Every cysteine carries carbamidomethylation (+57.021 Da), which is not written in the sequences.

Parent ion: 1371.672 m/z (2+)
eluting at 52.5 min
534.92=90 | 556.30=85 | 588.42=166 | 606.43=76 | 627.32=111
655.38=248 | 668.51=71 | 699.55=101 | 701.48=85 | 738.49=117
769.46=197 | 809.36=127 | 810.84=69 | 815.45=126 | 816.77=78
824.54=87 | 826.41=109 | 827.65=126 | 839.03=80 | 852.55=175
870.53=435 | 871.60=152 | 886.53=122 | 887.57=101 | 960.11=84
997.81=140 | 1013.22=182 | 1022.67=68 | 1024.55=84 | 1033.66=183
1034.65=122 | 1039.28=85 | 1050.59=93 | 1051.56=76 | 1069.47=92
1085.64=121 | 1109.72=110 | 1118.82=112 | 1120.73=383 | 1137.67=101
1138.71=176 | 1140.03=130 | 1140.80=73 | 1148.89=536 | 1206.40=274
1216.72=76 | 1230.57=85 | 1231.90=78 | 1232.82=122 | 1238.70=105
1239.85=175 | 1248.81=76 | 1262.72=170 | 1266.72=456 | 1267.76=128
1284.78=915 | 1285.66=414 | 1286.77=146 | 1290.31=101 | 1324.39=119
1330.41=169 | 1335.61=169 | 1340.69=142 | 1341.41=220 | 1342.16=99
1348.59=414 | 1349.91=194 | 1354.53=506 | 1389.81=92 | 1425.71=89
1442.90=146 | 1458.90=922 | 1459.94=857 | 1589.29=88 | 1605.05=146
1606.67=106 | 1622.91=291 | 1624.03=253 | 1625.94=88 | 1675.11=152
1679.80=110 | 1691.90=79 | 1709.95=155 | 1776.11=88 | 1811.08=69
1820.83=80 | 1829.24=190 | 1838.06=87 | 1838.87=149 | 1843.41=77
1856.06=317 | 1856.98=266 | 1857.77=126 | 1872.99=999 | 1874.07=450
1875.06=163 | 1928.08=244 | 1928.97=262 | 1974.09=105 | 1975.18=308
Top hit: SIMDHANTPTSEPLQSFANINVVEK (confident, 99%)
Mods: none | Chemical formula: C118H188N32O41S | Theoretical neutral mass: 2741.3330 Da | Share of listed intensity explained: 57% | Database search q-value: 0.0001 | Order taken from the database: S1-M3, H5-A6, S11-E12, P13-L14, N21-K25
Fragment annotation: 588.42 y5+; 701.48 y6+; 815.45 y7+; 886.53 y8+; 1033.66 y9+; 1120.73 y10+; 1248.81 y11+; 1458.90 y13+; 1675.11 y15+; 1776.11 y16+; 1872.99 y17+; 1974.09 y18+; 1148.89 y21++; 1206.40 y22++; 655.38 b6+; 769.46 b7+; 870.53 b8+; 1284.78 b12+; 1622.91 b15+; 1709.95 b16+; 1928.08 b18+; 1856.06 y17-NH3+; 852.55 b8-H2O+; 1050.59 b10-H2O+; 1137.67 b11-H2O+; 1266.72 b12-H2O+; 1691.90 b16-H2O+; 1838.87 b17-H2O+; 556.30 a5+; 627.32 a6+; 871.60 b8+ M+1; 1034.65 y9+ M+1; 1267.76 b12-H2O+ M+1; 1285.66 b12+ M+1; 1459.94 y13+ M+1; 1624.03 b15+ M+1; 1874.07 y17+ M+1; 1928.97 b18+ M+1

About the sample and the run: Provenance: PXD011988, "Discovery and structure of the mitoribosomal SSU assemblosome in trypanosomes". Sample species: Trypanosoma brucei brucei TREU927. Conditions of this sample: strain: TREU927; material: affinity-purified mitoribosomal small subunit assembly intermediate. The proteins underwent trypsin digestion. The peptides were measured on LTQ Orbitrap Elite. Low-resolution MS/MS; allow 0.5 m/z on fragment masses.